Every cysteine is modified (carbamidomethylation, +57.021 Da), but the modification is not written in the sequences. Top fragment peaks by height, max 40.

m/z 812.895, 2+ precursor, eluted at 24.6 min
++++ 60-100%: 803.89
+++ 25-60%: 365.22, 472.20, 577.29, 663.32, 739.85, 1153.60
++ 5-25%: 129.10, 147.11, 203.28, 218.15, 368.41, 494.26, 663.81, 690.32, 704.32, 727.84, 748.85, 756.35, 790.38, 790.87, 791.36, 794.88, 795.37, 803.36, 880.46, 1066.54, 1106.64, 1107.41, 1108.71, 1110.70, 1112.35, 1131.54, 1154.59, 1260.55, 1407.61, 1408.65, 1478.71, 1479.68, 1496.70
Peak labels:
* 147.11 = y1 +K
* 218.15 = y2 +A
* 365.22 = y3 +F
* 494.26 = y4 +E
* 880.46 = y7 +TRE
* 1066.54 = y9 +SV
* 1153.60 = y10 +S
* 577.29 = y10^2+
* 663.32 = y12^2+ +GD
* 727.84 = y13^2+ +E
* 756.35 = y14^2+ +G
* 472.20 = b5
* 1131.54 = b11
* 1260.55 = b12 +E
* 1407.61 = b13 +F
* 704.32 = b13^2+
* 739.85 = b14^2+ +A
* 129.10 = y1-H2O
* 803.89 = precursor-H2O^2+
Leading candidate: LGEGDSSVTREEFAK [99%]
Modified residues: none | Formula: C68H109N19O27 | Monoisotopic mass: 1623.7740 Da | Share of listed intensity explained: 68% | Bonds covered: 10 of 14

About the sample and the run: Sample conditions: run type: standard. How were the ions fragmented? By HCD. Source: synthetic peptides.